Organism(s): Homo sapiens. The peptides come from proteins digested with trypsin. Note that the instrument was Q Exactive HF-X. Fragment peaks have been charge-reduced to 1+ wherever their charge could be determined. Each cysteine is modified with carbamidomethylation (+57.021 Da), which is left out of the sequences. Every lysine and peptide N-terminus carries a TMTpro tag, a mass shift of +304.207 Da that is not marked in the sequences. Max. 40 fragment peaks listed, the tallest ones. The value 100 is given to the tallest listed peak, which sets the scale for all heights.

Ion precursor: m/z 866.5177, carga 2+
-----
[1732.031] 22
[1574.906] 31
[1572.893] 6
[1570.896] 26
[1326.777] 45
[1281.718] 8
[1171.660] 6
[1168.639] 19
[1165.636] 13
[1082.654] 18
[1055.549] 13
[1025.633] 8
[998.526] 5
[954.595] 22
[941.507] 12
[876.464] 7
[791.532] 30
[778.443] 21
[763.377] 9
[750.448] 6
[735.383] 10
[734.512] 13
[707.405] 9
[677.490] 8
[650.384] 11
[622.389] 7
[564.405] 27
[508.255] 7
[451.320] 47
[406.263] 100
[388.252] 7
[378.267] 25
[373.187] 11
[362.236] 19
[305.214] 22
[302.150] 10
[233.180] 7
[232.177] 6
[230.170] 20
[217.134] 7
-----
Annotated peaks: 406.263 (b1), 451.320 (y1), 1326.777 (y10), 791.532 (y5), 564.405 (y2), 378.267 (a1), 305.214 (cleaved tag), 954.595 (y6), 1732.031 (precursor), 778.443 (b5), 1168.639 (b9), 1082.654 (y8), 734.512 (y4), 1055.549 (b8), 941.507 (b6), 373.187 (PFGA internal), 650.384 (b3), 302.150 (PFG internal), 707.405 (b4), 1281.718 (b10), 677.490 (y3), 1025.633 (y7), 622.389 (a3), 750.448 (a5), 998.526 (b7)
Possible peptides:
  TPFGAYGGLLK [0.99]
Chemical formula: C70[13C]14H132N14[15N]4O20; Backbone bonds with an ion: 9 of 10; Source protein: 3-ketoacyl-CoA thiolase, mitochondrial (ACAA2, P42765); Taxon: Homo sapiens; Residues the ladder does not order: P2-F3